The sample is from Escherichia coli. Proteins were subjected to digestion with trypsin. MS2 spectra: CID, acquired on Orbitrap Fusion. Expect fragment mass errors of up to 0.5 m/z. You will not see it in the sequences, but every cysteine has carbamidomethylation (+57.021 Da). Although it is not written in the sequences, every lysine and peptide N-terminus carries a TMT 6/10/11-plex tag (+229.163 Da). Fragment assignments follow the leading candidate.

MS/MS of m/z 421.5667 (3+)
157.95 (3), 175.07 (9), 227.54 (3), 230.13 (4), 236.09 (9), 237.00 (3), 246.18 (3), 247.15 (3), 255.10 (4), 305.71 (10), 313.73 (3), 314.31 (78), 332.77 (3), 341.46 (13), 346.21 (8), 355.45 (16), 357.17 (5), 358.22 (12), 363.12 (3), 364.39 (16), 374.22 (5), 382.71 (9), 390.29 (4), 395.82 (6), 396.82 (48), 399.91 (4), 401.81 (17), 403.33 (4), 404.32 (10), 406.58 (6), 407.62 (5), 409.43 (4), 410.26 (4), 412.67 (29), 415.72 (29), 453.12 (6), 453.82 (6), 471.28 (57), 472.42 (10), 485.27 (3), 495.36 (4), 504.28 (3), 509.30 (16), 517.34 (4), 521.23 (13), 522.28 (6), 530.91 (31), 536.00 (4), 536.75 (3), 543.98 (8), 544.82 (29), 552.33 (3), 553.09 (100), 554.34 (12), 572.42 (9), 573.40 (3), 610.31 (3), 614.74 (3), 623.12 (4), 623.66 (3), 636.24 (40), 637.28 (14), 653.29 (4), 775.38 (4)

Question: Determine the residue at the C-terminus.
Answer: Arginine, R.

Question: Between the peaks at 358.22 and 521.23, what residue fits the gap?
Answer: The observed gap, 163.01, agrees with the residue mass of tyrosine (Y), 163.06.

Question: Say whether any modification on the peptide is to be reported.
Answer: No, none to report.

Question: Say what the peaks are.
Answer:
175.07	y1 +R
246.18	y2 +A
374.22	y3 +Q
471.28	y4 +P
236.09	y4 2+
314.31	y5 2+ +R
358.22	b1 +Q
521.23	b2 +Y
636.24	b3 +D
396.82	b4 2+ +R
509.30	b6 2+ +PQ
544.82	b7 2+ +A
357.17	y3-NH3
415.72	prec-H2O 3+
472.42	y4 iso1
637.28	b3 iso1

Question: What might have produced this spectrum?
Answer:
1. QYDRPQAR 99%

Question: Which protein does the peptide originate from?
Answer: Bifunctional aldehyde-alcohol dehydrogenase AdhE (adhE, P0A9Q8), residues 765 to 772.

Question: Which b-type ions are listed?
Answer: b1, b2, b3, b4, b6 and b7.